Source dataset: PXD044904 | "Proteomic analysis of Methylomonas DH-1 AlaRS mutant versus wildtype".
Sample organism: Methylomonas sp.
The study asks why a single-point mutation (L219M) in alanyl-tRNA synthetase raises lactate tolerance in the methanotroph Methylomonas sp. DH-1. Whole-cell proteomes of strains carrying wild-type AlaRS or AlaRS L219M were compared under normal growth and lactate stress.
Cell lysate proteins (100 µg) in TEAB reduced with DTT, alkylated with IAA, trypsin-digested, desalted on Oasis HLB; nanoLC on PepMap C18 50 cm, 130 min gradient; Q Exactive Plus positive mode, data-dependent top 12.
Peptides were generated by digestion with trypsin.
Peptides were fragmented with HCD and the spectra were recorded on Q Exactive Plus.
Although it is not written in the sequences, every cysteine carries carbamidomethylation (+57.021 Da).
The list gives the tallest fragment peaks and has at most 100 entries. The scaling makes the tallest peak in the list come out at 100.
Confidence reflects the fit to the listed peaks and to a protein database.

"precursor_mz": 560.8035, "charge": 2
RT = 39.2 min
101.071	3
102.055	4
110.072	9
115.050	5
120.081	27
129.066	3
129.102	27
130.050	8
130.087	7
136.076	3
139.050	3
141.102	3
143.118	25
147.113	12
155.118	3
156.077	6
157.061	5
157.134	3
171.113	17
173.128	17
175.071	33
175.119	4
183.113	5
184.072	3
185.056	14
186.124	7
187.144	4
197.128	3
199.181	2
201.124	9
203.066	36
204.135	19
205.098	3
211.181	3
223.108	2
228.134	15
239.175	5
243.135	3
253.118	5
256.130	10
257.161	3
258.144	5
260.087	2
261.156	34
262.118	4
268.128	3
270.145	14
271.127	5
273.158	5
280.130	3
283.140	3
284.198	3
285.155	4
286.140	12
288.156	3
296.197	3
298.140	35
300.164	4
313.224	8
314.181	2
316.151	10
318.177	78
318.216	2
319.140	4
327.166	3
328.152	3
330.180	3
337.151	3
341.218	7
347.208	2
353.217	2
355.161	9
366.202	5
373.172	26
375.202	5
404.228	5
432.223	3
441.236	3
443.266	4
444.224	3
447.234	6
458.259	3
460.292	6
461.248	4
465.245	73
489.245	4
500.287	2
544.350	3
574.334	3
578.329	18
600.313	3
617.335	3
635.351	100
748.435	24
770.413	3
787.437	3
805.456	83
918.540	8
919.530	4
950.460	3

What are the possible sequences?
DSLGLGLFGGGK [almost certain, 99%]

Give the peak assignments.
147.113 y1 +K, 204.135 y2 +G, 261.156 y3 +G, 318.177 y4 +G, 465.245 y5 +F, 578.329 y6 +L, 635.351 y7 +G, 748.435 y8 +L, 805.456 y9 +G, 918.540 y10 +L, 203.066 b2 +DS, 316.151 b3 +L, 373.172 b4 +G, 129.102 y1-H2O, 130.087 y1-NH3, 186.124 y2-H2O, 300.164 y4-H2O, 185.056 b2-H2O, 298.140 b3-H2O, 355.161 b4-H2O, 175.071 a2, 288.156 a3, 115.050 GG internal, 143.118 LG-CO internal, 171.113 LG internal, 173.128 SL-CO internal, 183.113 SL-H2O internal, 201.124 SL internal, 205.098 FG internal, 228.134 GLG internal, 258.144 SLG internal, 262.118 FGG internal, 284.198 LGL internal, 319.140 FGGG internal, 341.218 LGLG internal, 375.202 GLFG internal, 120.081 Imm-F

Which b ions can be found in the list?
b2, b3 and b4.

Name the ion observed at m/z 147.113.
Ion y1 is the peak at m/z 147.113: the last residue (K), charge 1+.

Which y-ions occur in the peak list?
y1, y2, y3, y4, y5, y6, y7, y8, y9 and y10.

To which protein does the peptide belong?
Cobyric acid synthase (A1332_05950, A0A177MKM6, Methylomonas methanica), residues 65 to 76; the same sequence is also encoded elsewhere (other genes: 2).